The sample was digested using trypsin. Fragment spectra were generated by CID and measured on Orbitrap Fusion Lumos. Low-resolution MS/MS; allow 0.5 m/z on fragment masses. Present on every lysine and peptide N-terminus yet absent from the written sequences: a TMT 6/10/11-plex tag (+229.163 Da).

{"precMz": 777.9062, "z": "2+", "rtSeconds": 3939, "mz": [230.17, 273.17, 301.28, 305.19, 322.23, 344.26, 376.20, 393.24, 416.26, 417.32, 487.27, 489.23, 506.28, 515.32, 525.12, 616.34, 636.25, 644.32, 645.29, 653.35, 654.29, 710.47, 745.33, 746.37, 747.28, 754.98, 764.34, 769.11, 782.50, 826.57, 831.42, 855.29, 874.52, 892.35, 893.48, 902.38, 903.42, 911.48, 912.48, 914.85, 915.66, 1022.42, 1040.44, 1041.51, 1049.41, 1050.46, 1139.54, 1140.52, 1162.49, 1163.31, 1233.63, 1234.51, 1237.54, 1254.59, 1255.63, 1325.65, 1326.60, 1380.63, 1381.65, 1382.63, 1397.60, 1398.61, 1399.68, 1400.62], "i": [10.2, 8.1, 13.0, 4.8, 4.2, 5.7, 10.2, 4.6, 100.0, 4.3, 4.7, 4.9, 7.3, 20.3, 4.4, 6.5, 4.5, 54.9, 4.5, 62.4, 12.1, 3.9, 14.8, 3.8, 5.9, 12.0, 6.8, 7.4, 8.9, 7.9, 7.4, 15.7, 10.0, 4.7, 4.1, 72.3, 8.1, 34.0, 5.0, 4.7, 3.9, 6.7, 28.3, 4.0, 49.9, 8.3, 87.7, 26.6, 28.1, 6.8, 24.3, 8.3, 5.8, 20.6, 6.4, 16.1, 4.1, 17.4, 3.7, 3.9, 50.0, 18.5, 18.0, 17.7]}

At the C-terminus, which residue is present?
The residue is arginine (R).

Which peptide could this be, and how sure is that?
ADVEEEFLAFR
Conf.: 0.99
Close rivals: none

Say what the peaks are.
273.17 → a1
301.28 → b1
305.19 → y2-NH3
322.23 → y2
376.20 → y3-NH3
393.24 → y3
416.26 → b2
417.32 → b2 iso1
487.27 → a3
489.23 → y4-NH3
506.28 → y4
515.32 → b3
616.34 → a4
636.25 → y5-NH3
644.32 → b4
645.29 → b4 iso1
653.35 → y5
654.29 → y5 iso1
745.33 → a5
764.34 → y6-H2O
769.11 → p-H2O²⁺
782.50 → y6
902.38 → b6
903.42 → b6 iso1
911.48 → y7
912.48 → y7 iso1
1022.42 → y8-H2O
1040.44 → y8
1041.51 → y8 iso1
1049.41 → b7
1050.46 → b7 iso1
1139.54 → y9
1140.52 → y9 iso1
1162.49 → b8
1163.31 → b8 iso1
1233.63 → b9
1234.51 → b9 iso1
1237.54 → y10-NH3
1254.59 → y10
1255.63 → y10 iso1
1380.63 → b10
1381.65 → b10 iso1

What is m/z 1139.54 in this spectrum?
m/z 1139.54 is labelled y9, which refers to the last 9 residues (VEEEFLAFR), charge 1+.

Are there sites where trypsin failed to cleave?
It has none.